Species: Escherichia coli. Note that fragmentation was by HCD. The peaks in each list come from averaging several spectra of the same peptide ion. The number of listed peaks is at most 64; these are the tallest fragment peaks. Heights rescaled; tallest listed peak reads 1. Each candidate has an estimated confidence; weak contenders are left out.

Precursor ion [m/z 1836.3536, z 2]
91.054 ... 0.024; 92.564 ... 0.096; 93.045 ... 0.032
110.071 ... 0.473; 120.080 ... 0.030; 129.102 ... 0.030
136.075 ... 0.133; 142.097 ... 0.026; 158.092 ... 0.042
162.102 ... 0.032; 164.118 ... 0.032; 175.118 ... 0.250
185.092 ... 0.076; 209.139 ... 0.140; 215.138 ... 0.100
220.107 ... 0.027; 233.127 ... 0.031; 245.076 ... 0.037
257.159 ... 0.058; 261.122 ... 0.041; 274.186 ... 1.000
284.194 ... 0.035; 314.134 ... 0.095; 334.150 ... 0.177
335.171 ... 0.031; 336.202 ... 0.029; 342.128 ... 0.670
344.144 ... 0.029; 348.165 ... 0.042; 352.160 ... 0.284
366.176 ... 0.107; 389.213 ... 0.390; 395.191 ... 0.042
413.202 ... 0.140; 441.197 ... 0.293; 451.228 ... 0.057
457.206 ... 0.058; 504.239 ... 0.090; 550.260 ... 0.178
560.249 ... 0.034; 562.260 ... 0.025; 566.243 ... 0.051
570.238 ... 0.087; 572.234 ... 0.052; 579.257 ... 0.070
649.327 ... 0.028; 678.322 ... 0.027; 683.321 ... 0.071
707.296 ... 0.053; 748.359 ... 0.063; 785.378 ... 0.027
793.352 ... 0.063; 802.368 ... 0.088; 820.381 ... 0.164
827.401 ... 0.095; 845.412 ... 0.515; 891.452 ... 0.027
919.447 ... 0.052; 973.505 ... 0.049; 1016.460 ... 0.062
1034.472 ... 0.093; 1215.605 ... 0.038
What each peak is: 175.12: y1+ +R, 274.19: y2+ +V, 389.21: y3+ +D, 504.24: y4+ +N(deam), 748.36: y6+ +PF, 845.41: y7+ +P, 973.51: y8+ +K, 1215.61: y10+ +NQ, 683.32: b6+, 820.38: b7+ +H, 919.45: b8+ +V, 1034.47: b9+ +D, 158.09: y1-NH3+, 257.16: y2-NH3+, 827.40: y7-H2O+, 566.24: b5-H2O+, 802.37: b7-H2O+, 1016.46: b9-H2O+, 215.14: a2+, 891.45: a8+, 233.13: internal PY-CO, 245.08: internal DE, 261.12: internal PY, 336.20: internal VHV, 342.13: internal PDE, 344.14: internal DEV, 348.17: internal EVH-H2O, 352.16: internal HVD, 366.18: internal EVH, 441.20: internal PDEV, 451.23: internal VHVD, 457.21: internal PPFN(deam), 572.23: internal PPFN(deam)D, 110.07: imm. H, 120.08: imm. F, 136.08: imm. Y
First choice: EIPDEVHVDPYLCTYYYEINNQKPPFN(deam)DVR (probable)
Mods: deamidation on N27
Formula: C167H239N39O53S
Calculated mass: 3670.6926 Da
Explained intensity: 78%
Backbone bonds with an ion: 12 of 29
From protein: Periplasmic oligopeptide-binding protein OppA (oppA, P23843)
Species: Escherichia coli
Residues whose order the peaks leave open: E1-V6, P10-N20, N21-Q22, P25-F26